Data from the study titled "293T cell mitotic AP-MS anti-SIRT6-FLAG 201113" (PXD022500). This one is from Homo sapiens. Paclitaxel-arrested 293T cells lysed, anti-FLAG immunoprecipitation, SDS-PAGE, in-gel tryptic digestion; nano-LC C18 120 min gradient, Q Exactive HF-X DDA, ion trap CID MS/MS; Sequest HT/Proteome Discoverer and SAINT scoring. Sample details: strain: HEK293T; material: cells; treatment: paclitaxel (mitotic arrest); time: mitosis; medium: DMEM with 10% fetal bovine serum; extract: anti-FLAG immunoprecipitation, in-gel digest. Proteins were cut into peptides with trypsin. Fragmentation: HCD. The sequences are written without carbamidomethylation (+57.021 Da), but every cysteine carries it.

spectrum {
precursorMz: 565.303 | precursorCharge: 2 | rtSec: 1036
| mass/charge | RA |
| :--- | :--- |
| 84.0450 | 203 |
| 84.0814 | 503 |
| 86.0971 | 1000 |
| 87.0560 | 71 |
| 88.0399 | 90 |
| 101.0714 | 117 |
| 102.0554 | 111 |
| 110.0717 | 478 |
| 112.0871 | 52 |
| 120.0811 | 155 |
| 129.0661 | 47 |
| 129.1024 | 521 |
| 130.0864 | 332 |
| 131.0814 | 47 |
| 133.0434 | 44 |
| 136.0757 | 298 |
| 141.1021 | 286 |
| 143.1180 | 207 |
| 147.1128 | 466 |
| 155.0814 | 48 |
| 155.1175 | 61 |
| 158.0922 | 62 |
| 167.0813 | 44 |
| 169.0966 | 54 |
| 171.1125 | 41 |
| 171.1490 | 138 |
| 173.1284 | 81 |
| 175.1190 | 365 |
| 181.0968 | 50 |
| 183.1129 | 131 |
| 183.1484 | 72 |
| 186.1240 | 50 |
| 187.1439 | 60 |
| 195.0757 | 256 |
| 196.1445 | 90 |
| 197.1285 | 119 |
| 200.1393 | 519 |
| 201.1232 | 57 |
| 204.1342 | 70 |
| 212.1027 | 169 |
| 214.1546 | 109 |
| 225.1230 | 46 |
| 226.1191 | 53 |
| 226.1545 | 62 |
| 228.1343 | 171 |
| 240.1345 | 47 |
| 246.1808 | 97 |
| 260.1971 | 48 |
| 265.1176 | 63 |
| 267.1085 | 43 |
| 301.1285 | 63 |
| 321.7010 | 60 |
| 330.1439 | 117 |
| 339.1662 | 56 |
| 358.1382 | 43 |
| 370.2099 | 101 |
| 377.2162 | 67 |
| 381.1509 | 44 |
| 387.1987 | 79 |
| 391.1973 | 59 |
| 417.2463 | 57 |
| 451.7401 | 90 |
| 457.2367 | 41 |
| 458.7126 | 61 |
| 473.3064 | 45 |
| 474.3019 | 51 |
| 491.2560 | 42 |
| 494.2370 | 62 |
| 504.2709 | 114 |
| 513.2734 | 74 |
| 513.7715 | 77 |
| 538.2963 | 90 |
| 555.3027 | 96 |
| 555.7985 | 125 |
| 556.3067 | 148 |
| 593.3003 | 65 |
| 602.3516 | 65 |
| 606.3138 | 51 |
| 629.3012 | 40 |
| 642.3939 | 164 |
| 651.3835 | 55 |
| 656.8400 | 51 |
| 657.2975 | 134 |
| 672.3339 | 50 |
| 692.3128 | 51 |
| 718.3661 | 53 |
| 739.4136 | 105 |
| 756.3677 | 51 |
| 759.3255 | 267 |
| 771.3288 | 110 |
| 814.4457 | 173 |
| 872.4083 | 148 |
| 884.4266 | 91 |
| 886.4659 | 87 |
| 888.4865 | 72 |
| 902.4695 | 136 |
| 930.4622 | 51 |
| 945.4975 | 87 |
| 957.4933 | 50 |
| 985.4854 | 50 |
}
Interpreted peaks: 147.11 [y1], 246.18 [y2], 473.31 [y4], 602.35 [y5], 739.41 [y6], 370.21 [y6++], 902.47 [y7], 451.74 [y7++], 228.13 [b2], 391.20 [b3], 657.30 [b5], 884.43 [b7], 129.10 [y1-H2O], 130.09 [y1-NH3], 87.06 [a1], 200.14 [a2], 629.30 [a5], 381.15 [internal HEN], 494.24 [internal HENI], 84.05 [immonium E-H2O], 84.08 [immonium K-NH3], 86.10 [immonium L/I], 102.06 [immonium E], 110.07 [immonium H], 136.08 [immonium Y]
Top candidate: NLYHENIVK, confident, 99%
Mods: none | Chemical formula: C51H80N14O15 | Bond coverage: 6 of 8 | Protein: Tyrosine-protein kinase JAK1 (JAK1, P23458) | Residues: 931-939 | Taxon: Homo sapiens | Residues whose order the peaks leave open: N1-L2, N6-I7